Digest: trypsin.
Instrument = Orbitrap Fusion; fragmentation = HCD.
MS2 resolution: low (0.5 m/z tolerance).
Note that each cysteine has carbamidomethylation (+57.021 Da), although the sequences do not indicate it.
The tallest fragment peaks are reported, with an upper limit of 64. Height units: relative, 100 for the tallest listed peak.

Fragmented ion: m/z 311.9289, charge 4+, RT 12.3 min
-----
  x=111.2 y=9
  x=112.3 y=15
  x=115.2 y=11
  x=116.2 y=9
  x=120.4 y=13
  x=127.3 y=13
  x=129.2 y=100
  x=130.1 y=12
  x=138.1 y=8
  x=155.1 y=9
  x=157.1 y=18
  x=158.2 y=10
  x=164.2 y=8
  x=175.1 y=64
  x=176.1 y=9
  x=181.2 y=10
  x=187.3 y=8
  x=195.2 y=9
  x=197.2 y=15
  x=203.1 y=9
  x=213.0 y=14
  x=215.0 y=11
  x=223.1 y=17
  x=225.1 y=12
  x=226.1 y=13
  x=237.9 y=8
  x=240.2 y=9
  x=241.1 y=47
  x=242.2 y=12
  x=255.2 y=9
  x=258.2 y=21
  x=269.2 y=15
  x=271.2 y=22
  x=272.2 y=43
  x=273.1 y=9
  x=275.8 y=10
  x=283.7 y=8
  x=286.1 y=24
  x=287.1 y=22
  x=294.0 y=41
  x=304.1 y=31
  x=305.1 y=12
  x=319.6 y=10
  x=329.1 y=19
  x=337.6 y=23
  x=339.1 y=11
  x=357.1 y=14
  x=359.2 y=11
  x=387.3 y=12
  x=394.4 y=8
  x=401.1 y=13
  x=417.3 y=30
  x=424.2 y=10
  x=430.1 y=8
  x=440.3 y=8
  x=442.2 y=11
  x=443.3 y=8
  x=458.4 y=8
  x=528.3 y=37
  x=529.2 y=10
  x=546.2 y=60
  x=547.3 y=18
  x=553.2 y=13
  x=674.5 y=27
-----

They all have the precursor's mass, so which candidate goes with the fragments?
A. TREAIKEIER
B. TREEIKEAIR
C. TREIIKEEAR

Option A, TREAIKEIER. Number of matched b and y ions: 16 for A, 10 for B and 7 for C.

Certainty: very strong, 99%
Peak labels: y1-H2O 157.1; y1 175.1; b2-H2O 240.2; b2 258.2; y2 304.1; y5++ 337.6; a3 359.2; b3 387.3; y6++ 394.4; y3 417.3; y4-H2O 528.3; y4-H2O 13C 529.2; y4 546.2; y4 13C 547.3